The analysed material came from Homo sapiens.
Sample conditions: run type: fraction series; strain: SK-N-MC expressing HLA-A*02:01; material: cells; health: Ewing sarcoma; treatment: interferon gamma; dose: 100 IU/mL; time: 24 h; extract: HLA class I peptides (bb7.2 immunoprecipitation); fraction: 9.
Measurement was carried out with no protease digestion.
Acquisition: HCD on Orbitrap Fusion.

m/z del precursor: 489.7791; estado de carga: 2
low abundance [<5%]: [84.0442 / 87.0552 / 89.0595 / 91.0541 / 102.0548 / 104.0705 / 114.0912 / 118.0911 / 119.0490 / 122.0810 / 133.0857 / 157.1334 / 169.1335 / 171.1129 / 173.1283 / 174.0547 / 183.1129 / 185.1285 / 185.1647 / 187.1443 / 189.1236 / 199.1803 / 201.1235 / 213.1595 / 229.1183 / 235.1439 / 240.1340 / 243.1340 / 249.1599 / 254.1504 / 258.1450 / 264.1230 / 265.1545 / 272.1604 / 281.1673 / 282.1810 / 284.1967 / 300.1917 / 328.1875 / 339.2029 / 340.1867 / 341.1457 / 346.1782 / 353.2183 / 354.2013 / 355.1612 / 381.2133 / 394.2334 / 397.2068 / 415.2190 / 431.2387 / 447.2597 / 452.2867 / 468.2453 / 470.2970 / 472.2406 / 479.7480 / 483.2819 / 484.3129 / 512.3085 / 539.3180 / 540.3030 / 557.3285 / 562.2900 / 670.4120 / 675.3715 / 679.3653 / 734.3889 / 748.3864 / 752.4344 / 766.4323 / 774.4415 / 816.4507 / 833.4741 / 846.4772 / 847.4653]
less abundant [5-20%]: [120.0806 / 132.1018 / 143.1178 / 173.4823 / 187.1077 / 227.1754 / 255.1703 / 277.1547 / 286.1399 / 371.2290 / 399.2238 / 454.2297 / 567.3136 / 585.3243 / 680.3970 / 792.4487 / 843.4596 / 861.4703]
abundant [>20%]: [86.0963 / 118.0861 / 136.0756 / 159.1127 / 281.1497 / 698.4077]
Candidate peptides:
#1 SVLDGLLYV (0.99)
Chemical formula: C46H75N9O14; Monoisotopic mass: 977.5433 Da; Precursor error: +0.3 ppm; Protein match: Kelch-like protein 21 (KLHL21, Q9UJP4); Location: 378-386; Organism: Homo sapiens; Measured neutral mass: 977.544 Da
Assigned peaks: 86.0963 (imm. L/I) | 118.0861 (y1) | 136.0756 (imm. Y) | 143.1178 (GL-CO internal) | 159.1127 (a2) | 171.1129 (GL internal) | 185.1647 (VL-CO internal) | 187.1077 (b2) | 199.1803 (LL-CO internal) | 201.1235 (LD-CO internal) | 213.1595 (VL internal) | 227.1754 (LL internal) | 229.1183 (LD internal) | 249.1599 (LY-CO internal) | 277.1547 (LY internal) | 281.1497 (y2) | 282.1810 (b3-H2O) | 284.1967 (GLL internal) | 286.1399 (LDG internal) | 300.1917 (b3) | 328.1875 (VLD internal) | 394.2334 (y3) | 397.2068 (b4-H2O) | 399.2238 (LDGL internal) | 415.2190 (b4) | 447.2597 (GLLY internal) | 454.2297 (b5-H2O) | 472.2406 (b5) | 557.3285 (a6) | 567.3136 (b6-H2O) | 585.3243 (b6) | 670.4120 (a7) | 679.3653 (y6) | 680.3970 (b7-H2O) | 698.4077 (b7) | 774.4415 (y7-H2O) | 792.4487 (y7) | 833.4741 (a8) | 843.4596 (b8-H2O) | 861.4703 (b8)